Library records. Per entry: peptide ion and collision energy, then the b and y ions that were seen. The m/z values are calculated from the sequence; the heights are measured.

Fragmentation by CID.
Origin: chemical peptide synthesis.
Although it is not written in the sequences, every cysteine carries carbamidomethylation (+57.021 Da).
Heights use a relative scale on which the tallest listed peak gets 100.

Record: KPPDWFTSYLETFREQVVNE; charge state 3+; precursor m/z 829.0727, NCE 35
262.10	6	y2
361.17	4	y3
460.24	4	y4
588.30	1	y5
618.31	1	b10++
682.83	4	b11++
717.34	3	y6
733.35	5	b12++
763.88	2	y12++
771.38	3	b6
806.89	4	b13++
807.39	11	y13++
873.44	3	y7
884.94	12	b14++
949.46	8	b15++
1013.49	37	b16++
1024.49	1	y16++
1063.02	69	b17++
1112.56	100	b18++
1121.56	3	y9
1122.53	5	b9
1169.58	12	b19++

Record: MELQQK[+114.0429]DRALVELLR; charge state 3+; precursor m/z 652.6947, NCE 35
261.09	30	b2
288.20	2	y2
371.74	3	y6++
374.17	14	b3
401.29	7	y3
407.26	1	y7++
485.31	24	y8++
494.23	2	b7++
502.23	7	b4
530.33	16	y4
542.83	18	y9++
572.28	9	b8++
607.80	11	b9++
629.40	35	y5
630.29	24	b5
664.34	46	b10++
713.88	10	b11++
727.93	55	y11++
742.48	15	y6
778.40	6	b12++
791.95	54	y12++
813.52	11	y7
834.94	3	b13++
848.50	100	y13++
872.43	5	b6
891.48	5	b14++
913.02	44	y14++
969.62	2	y8
987.46	3	b7

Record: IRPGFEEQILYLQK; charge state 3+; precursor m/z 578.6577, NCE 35
270.19	20	b2
275.17	4	y2
332.71	3	y5++
388.26	16	y3
389.25	12	y6++
415.21	7	b7++
424.27	3	b4
453.28	6	y7++
479.24	34	b8++
517.80	5	y8++
535.79	100	b9++
551.32	77	y4
571.34	2	b5
592.33	59	b10++
664.40	91	y5
673.86	21	b11++
700.38	10	b6
730.40	14	b12++
732.89	25	y12++
777.49	33	y6
794.43	31	b13++
829.42	9	b7
905.55	8	y7
957.48	16	b8
1034.59	1	y8
1070.56	6	b9

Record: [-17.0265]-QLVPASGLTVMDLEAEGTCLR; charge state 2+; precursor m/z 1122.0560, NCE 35
324.19	1	b3
448.23	5	y3
492.28	2	b5
549.28	3	y4
579.31	1	b6
606.30	16	y5
735.35	10	y6
749.42	3	b8
806.38	15	y7
832.90	4	y15++
850.47	2	b9
935.43	8	y8
949.54	5	b10
960.46	100	y18++
1010.00	5	y19++
1048.51	4	y9
1066.54	3	y20++
1080.58	4	b11
1163.54	10	y10
1195.60	1	b12
1294.58	25	y11
1308.69	5	b13
1393.65	4	y12
1437.73	4	b14
1494.69	5	y13
1508.77	5	b15
1637.81	4	b16
1664.80	2	y15
1694.83	1	b17
1751.83	3	y16
1795.88	3	b18

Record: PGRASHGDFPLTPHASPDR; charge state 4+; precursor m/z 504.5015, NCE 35
175.12	10	y1
235.13	7	b5++
273.14	1	y5++
290.15	26	y2
294.15	6	y8+++
303.66	30	b6++
311.18	2	b3
332.17	14	b7++
341.67	18	y6++
364.19	9	y10+++
382.22	3	b4
387.20	7	y3
389.68	100	b8++
413.22	6	y11+++
440.72	11	y8++
445.23	4	b13+++
451.56	3	y12+++
463.22	69	b9++
469.25	6	b5
470.57	4	y13+++
474.23	27	y4
490.91	33	b14+++
497.26	7	y9++
511.74	5	b10++
514.59	6	b15+++
516.25	2	y14+++
543.60	10	b16+++
545.27	68	y5
568.29	16	b11++
568.94	5	y16+++
575.95	2	b17+++
606.31	17	b6
614.30	17	b18+++
619.32	50	y11++
620.97	3	y17+++
663.33	3	b7
667.34	4	b13++
676.83	3	y12++
682.33	10	y6
705.34	24	y13++
778.36	6	b8
779.38	17	y7
880.43	4	y8
925.43	6	b9
993.51	1	y9
1090.56	1	y10

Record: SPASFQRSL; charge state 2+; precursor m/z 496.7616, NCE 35
185.09	29	b2
219.13	8	y2
256.13	38	b3
325.68	26	y5++
343.16	24	b4
369.20	3	y6++
375.24	35	y3
387.70	19	b7++
404.72	23	y7++
431.21	59	b8++
453.25	65	y8++
490.23	7	b5
503.29	52	y4
618.29	10	b6
650.36	80	y5
737.39	100	y6
774.39	13	b7
808.43	60	y7
861.42	8	b8
905.48	1	y8